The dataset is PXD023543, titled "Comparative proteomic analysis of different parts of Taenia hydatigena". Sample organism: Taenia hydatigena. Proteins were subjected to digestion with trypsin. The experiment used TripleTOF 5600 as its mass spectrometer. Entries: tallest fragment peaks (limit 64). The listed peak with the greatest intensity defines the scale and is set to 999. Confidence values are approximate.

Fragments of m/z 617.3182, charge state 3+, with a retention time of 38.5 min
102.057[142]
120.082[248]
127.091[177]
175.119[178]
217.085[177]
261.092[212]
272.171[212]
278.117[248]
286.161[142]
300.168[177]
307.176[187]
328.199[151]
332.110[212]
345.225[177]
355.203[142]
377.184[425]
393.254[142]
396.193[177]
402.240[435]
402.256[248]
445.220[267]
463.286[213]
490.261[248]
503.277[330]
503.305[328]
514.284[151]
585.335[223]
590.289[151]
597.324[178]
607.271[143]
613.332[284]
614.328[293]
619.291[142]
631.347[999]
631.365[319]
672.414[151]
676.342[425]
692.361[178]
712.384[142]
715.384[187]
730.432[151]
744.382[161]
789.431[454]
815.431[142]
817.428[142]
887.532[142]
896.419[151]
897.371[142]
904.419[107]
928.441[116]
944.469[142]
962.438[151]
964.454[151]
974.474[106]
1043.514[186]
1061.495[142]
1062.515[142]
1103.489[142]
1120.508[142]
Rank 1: YNVLWISDEVQTGLGR
Confidence: high
Next best: -
PTMs: none; Calculated monoisotopic mass: 1848.9370 Da; Precursor error: -2.3 ppm; Backbone bonds with an ion: 11 of 15; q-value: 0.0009; Observed mass: 1848.933 Da; Stretches of unproven order: Y1-N2, D8-E9, Q11-T12, L14-G15
Ion assignments:
* 102.057 = imm(E)
* 175.119 = y1
* 261.092 = b2-NH3
* 278.117 = b2
* 307.176 = y6-H2O²⁺
* 328.199 = y3-NH3
* 332.110 = SDE internal
* 345.225 = y3
* 377.184 = b3
* 402.240 = y4
* 490.261 = b4
* 613.332 = y6-H2O
* 614.328 = y6-NH3
* 631.347 = y6
* 676.342 = b5
* 730.432 = y7
* 789.431 = b6
* 974.474 = y9
* 1043.514 = y10-H2O
* 1103.489 = b9-NH3